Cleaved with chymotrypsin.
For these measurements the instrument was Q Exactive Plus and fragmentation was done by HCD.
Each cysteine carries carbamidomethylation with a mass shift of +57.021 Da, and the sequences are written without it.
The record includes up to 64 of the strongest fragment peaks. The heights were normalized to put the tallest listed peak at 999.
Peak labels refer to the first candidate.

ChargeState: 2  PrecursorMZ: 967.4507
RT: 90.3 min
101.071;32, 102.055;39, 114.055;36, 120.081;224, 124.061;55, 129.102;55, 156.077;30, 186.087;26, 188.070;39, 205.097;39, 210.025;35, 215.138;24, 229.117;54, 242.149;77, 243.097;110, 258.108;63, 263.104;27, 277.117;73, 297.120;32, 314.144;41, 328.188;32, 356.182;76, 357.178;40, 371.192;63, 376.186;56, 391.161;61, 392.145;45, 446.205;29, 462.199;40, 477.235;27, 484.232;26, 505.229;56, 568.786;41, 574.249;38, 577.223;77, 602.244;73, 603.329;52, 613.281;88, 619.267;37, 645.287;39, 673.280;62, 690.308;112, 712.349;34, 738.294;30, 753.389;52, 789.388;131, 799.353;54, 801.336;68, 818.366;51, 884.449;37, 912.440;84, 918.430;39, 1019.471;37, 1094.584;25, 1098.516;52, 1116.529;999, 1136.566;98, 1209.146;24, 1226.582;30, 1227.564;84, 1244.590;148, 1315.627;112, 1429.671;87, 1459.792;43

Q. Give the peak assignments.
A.
y1 +W	205.10
y4 +REI	603.33
y6 +GE	789.39
y7 +E	918.43
y8 +T	1019.47
y9 +P	1116.53
y10 +Q	1244.59
y11 +A	1315.63
y12 +N	1429.67
b2 +LD	229.12
b3 +F	376.19
b4 +E	505.23
b5 +N	619.27
b6 +A	690.31
b7 +Q	818.37
y9-18	1098.52
y10-18	1226.58
y10-17	1227.56
b5-17	602.24
b6-17	673.28
b7-17	801.34
a4	477.24
internal NA	186.09
internal DF	263.10
internal FE	277.12
internal NAQ	314.14
internal FEN	391.16
internal DFE	392.15
internal FENA	462.20
Imm-Q	101.07
Imm-E	102.06
Imm-F	120.08

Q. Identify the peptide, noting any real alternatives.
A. LDFENAQPTEGEREIW (firm)